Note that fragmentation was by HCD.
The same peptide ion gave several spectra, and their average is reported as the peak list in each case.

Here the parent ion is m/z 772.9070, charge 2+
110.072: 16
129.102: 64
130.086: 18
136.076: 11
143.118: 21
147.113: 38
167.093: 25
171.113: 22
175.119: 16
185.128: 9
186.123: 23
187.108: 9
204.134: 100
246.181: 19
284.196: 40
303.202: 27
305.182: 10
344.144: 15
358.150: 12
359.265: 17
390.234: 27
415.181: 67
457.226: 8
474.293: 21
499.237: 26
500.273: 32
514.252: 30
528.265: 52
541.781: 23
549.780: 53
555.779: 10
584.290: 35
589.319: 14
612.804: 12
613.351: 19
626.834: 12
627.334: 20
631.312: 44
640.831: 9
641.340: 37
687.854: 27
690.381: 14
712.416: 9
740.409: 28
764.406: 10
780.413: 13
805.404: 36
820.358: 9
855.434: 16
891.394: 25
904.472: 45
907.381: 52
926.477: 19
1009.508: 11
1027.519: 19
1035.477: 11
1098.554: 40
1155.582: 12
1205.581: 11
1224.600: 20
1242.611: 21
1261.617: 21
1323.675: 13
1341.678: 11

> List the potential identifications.
GIIYH(+57.02)VDATQSVGK
Estimated probability: 99%
Could also be: none

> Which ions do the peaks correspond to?
147.113 y1
204.134 y2
303.202 y3
390.234 y4
690.381 y7
805.404 y8
904.472 y9
1098.554 y10
549.780 y10²⁺
1261.617 y11
631.312 y11²⁺
687.854 y12²⁺
171.113 b2
284.196 b3
641.340 b5
740.409 b6
855.434 b7
926.477 b8
1027.519 b9
1155.582 b10
1242.611 b11
1341.678 b12
129.102 y1-H2O
130.086 y1-NH3
186.123 y2-H2O
187.108 y2-NH3
1009.508 b9-H2O
1224.600 b11-H2O
612.804 b11-H2O²⁺
1323.675 b12-H2O
143.118 a2
613.351 a5
712.416 a6
358.150 internal YH(+57.02)
457.226 internal YH(+57.02)V
110.072 imm. H
136.076 imm. Y

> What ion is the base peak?
m/z 204.134 is y2: the last 2 residues (GK), charge 1+.